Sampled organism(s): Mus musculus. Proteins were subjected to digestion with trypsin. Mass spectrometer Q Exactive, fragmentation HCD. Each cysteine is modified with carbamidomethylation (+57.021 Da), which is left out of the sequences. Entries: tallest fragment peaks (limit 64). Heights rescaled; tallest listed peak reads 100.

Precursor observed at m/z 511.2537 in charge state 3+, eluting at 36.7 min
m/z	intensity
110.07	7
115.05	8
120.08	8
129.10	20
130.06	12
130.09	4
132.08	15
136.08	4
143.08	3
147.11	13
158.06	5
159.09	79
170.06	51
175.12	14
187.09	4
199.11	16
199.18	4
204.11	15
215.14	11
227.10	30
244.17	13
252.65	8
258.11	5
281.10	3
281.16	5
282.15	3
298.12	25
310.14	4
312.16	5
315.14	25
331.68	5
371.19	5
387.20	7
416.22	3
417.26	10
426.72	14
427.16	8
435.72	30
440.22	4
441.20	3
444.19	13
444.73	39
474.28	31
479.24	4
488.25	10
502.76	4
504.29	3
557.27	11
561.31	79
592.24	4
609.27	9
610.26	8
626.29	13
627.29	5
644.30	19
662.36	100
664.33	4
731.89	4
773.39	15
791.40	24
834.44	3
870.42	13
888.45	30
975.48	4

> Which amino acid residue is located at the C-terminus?
Arginine (R)

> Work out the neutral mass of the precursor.
Evaluating 3 × (m/z − 1.00728) gives 1530.739 Da.

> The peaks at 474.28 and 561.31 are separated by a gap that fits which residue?
Between the peaks lies a gap of 87.03, matching serine (S), for which the residue mass is 87.03.

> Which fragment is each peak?
175.12 -> y1 +R | 417.26 -> y2 +K(+114.04) | 474.28 -> y3 +G | 561.31 -> y4 +S | 281.16 -> y4^2 | 662.36 -> y5 +T | 331.68 -> y5^2 | 791.40 -> y6 +E | 888.45 -> y7 +P | 444.73 -> y7^2 | 975.48 -> y8 +S | 488.25 -> y8^2 | 315.14 -> b2 +WQ | 444.19 -> b3 +E | 557.27 -> b4 +L | 644.30 -> b5 +S | 773.39 -> y6-18 | 387.20 -> y6-18^2 | 435.72 -> y7-18^2 | 479.24 -> y8-18^2 | 664.33 -> y11-18^2 | 298.12 -> b2-17 | 427.16 -> b3-17 | 626.29 -> b5-18 | 199.11 -> int(PE-28) | 227.10 -> int(PE) | 258.11 -> int(QE) | 371.19 -> int(QEL) | 159.09 -> imm. W

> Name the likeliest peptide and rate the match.
1. WQELSPETSGK(+114.04)R | high

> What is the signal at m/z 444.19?
Ion: b3. m/z: 444.19. Corresponds to the first 3 residues (WQE), charge 1+.

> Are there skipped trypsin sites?
None were missed.